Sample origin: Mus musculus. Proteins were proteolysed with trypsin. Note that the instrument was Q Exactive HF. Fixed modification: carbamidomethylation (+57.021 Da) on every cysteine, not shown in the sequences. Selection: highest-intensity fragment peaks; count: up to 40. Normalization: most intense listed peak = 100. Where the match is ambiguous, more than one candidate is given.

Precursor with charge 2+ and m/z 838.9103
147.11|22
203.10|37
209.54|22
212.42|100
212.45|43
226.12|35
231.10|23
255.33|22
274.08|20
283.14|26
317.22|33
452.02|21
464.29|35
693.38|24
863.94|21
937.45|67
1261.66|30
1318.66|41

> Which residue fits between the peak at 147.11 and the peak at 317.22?
Spacing 170.11 -> lysine (K) with acetylation, residue mass 170.11.

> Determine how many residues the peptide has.
14 amino acid residues.

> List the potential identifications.
1) TEQGPQVDETQFK[Acetyl]K	98%

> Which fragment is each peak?
147.11 y1, 317.22 y2, 464.29 y3, 693.38 y5, 937.45 y7, 1261.66 y10, 1318.66 y11, 231.10 b2, 203.10 a2, 226.12 int(PQ), 283.14 int(QGP)

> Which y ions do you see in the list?
y1, y2, y3, y5, y7, y10 and y11.

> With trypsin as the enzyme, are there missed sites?
Missed cleavages: none.

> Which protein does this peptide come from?
Aldehyde dehydrogenase, mitochondrial (Aldh2, P47738), residues 358 to 371.